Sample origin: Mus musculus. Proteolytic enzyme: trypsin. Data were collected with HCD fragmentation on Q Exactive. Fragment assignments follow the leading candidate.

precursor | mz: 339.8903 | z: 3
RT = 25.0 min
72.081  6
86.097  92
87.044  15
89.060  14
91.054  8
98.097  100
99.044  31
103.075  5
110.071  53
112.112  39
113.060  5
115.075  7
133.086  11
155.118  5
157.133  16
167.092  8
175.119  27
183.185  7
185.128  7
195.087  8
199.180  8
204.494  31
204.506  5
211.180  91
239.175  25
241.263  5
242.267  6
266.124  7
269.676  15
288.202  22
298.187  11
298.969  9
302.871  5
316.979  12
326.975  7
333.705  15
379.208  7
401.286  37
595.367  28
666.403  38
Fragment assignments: 175.119 [y1 +R]; 288.202 [y2 +L]; 401.286 [y3 +L]; 269.676 [y4^2 +H]; 595.367 [y5 +G]; 298.187 [y5^2]; 666.403 [y6 +A]; 333.705 [y6^2]; 239.175 [b2 +(+26)-LV]; 112.112 [a1]; 211.180 [a2]; 157.133 [internal IA-CO]; 167.092 [internal GH-CO]; 185.128 [internal IA]; 195.087 [internal GH]; 266.124 [internal AGH]; 379.208 [internal IAGH]; 72.081 [immonium V]; 86.097 [immonium L/I]; 110.071 [immonium H]
Proposed sequence: (+26)-LVIAGHLLR, 0.85
PTMs: an acetaldehyde adduct on the N-terminus | Monoisotopic mass: 1016.6495 Da | Error: -0.4 ppm | Share of listed intensity explained: 65% | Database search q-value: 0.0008 | Protein's organism: Mus musculus